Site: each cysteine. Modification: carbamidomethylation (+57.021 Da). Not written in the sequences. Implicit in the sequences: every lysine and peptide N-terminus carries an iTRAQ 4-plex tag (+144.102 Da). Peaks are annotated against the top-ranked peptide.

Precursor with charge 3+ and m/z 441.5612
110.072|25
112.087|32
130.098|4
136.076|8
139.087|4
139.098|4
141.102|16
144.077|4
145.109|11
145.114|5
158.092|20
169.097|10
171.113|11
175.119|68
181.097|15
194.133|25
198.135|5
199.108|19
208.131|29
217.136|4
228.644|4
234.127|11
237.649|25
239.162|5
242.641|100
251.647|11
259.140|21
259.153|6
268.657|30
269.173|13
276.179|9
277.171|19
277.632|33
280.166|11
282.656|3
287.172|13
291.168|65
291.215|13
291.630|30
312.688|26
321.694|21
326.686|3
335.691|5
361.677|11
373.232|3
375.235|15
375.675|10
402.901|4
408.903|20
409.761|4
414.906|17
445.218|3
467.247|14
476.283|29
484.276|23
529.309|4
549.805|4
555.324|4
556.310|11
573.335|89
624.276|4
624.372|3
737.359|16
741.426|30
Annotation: 175.119: y1 +R; 375.235: y3 +VT; 476.283: y4 +T; 573.335: y5 +P; 287.172: y5^2; 741.426: y7 +PA; 259.153: b1 +N; 208.131: b2^2 +R; 291.630: b3^2 +S(ph); 375.675: b5^2 +PA; 158.092: y1-17; 259.140: y2-17; 555.324: y5-18; 556.310: y5-17; 484.276: b3-98; 242.641: b3-98^2; 291.168: b4-98^2; 326.686: b5-98^2; 408.903: p-98^3; 141.102: int PA-28; 169.097: int PA; 171.113: int PT-28; 181.097: int PT-18; 199.108: int PT; 112.087: R-17 immonium; 145.109: intact tag
Best match: NRS(ph)PAPTVTR, 99%
Bonds covered: 7 of 9
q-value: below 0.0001

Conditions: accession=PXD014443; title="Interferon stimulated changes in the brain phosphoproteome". The sample is from Mus musculus. The sample: material: primary astrocytes; extract: singly phosphorylated peptides; fraction: 2. Peptides were generated by digestion with trypsin. Spectra from Q Exactive.